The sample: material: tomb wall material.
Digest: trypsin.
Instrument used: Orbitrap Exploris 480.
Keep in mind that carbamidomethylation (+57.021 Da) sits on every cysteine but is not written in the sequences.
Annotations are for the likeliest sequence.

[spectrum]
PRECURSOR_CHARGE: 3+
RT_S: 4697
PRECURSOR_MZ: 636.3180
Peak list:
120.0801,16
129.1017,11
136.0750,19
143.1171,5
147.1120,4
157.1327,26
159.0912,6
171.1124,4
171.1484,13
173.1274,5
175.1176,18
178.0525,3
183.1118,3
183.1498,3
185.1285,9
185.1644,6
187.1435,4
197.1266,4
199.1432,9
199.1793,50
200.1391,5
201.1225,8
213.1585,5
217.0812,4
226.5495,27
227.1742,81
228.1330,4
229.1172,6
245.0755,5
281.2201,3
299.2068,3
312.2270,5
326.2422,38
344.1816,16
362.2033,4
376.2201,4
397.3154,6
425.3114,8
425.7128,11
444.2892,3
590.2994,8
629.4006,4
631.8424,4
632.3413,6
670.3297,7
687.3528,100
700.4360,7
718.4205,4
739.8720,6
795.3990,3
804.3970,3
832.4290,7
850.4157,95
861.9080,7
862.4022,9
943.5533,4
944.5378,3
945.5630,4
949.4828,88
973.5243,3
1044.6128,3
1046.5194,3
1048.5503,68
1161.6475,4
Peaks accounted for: 120.0801 = immonium F | 157.1327 = a2 | 175.1176 = y1 | 185.1285 = b2 | 629.4006 = y5 | 631.8424 = y11^2+ | 632.3413 = y11^2+ isotope | 700.4360 = y6 | 739.8720 = y13^2+ | 795.3990 = y14-H2O^2+ | 804.3970 = y14^2+ | 861.9080 = y15^2+ | 862.4022 = y15^2+ isotope | 943.5533 = y8
Leading candidate: ALDETDGDFDKAVELLR
Estimated confidence: 0.90
Elemental formula: C82H131N21O31; Calculated mass: 1905.9320 Da; Bonds covered: 8 of 16; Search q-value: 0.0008; Observed mass: 1905.932 Da; Order not shown by the fragments: A1-L2, T5-D6, G7-F9, D10-K11, V13-L16